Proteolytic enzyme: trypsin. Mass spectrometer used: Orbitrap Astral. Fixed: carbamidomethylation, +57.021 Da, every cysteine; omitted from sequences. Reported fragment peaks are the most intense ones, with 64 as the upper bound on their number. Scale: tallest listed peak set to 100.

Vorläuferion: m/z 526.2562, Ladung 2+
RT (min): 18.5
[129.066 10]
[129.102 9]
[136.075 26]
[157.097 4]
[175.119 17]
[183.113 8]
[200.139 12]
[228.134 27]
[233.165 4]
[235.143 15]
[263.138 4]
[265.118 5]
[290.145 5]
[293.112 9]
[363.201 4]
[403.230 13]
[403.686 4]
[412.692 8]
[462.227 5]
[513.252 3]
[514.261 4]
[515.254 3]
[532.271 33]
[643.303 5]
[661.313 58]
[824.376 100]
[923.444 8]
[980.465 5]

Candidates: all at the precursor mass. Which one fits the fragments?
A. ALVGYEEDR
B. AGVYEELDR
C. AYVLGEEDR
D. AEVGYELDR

Answer: B
Series b and y, matched ions: 3 for A, 12 for B, 3 for C and 5 for D.

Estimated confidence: 99%
Marked peaks:
mz,ion
175.119,y1
290.145,y2
403.230,y3
532.271,y4
661.313,y5
824.376,y6
412.692,y6(2+)
923.444,y7
462.227,y7(2+)
980.465,y8
129.066,b2
228.134,b3
514.261,y4-H2O
643.303,y5-H2O
403.686,y6-H2O(2+)
200.139,a3
129.102,int(GV-CO)
157.097,int(GV)
235.143,int(VY-CO)
263.138,int(VY)
265.118,int(YE-CO)
293.112,int(YE)
136.075,Imm-Y